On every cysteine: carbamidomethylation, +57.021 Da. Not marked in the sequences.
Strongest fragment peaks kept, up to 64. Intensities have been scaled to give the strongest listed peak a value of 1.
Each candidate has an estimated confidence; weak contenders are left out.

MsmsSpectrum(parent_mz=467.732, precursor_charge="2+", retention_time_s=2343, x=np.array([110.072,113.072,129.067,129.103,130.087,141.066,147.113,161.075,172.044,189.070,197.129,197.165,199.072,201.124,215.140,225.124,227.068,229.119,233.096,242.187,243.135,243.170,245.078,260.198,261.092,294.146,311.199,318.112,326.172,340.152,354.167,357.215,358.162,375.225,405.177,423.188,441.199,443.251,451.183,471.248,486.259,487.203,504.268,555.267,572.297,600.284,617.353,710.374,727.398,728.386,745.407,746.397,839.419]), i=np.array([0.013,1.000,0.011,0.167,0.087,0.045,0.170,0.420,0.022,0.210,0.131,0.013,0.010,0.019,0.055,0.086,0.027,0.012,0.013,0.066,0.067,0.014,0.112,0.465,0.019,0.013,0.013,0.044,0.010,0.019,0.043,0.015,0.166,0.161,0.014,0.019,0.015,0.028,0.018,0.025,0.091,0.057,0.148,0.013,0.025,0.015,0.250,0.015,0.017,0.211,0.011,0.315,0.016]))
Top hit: GMQ(deam)LEDLK
How sure: 0.99
PTMs: deamidation on Q3; Formula: C39H67N9O15S; Bonds covered: 6 of 7; From protein: NF-kappa-B essential modulator (IKBKG, Q9Y6K9); Location: 257-264; Order not shown by the fragments: G1-M2
Fragment matches:
- 129.103: y1-H2O
- 130.087: y1-NH3
- 147.113: y1
- 161.075: a2
- 189.070: b2
- 201.124: DL-CO internal
- 215.140: Q(deam)L-CO internal
- 227.068: ED-H2O internal
- 229.119: DL internal
- 233.096: MQ(deam)-CO internal
- 242.187: y2-H2O
- 243.135: Q(deam)L internal
- 243.170: y2-NH3
- 245.078: ED internal
- 260.198: y2
- 261.092: MQ(deam) internal
- 318.112: b3
- 340.152: LED-H2O internal
- 357.215: y3-H2O
- 358.162: LED internal
- 375.225: y3
- 471.248: LEDL internal
- 486.259: y4-H2O
- 487.203: Q(deam)LED internal
- 504.268: y4
- 617.353: y5
- 728.386: y6-H2O
- 746.397: y6

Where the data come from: The analysed material came from Homo sapiens. Proteins were digested with trypsin. Note that fragmentation was by HCD.